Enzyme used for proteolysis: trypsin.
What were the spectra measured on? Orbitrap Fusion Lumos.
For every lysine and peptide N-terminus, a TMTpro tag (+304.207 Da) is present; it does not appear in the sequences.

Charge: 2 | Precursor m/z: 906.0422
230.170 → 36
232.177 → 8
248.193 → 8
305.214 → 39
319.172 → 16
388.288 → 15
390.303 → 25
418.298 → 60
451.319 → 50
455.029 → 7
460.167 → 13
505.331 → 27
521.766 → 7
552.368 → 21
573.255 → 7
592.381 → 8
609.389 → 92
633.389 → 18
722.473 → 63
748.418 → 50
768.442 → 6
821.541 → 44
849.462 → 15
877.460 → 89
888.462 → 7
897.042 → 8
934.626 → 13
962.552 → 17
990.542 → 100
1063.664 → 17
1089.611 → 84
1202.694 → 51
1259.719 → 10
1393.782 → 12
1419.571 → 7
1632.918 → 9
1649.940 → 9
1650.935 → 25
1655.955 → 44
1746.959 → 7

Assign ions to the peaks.
y1: 451.319
y2: 552.368
y3: 609.389
y4: 722.473
y5: 821.541
y6: 934.626
y7: 1063.664
y10: 1393.782
b1: 418.298
b2: 505.331
b3: 633.389
b4: 748.418
b5: 877.460
b6: 990.542
b7: 1089.611
b8: 1202.694
b9: 1259.719
a1: 390.303
a5: 849.462
a6: 962.552
precursor-H2O²⁺: 897.042
int SQDE: 460.167
tag ion: 305.214

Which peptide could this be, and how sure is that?
LSQDEIVLGTK 99%

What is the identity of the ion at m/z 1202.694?
m/z 1202.694 is due to b8, that is, the first 8 residues (LSQDEIVL), charge 1+.

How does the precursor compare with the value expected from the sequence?
Theoretical m/z 906.0421; mass error +0.1 ppm.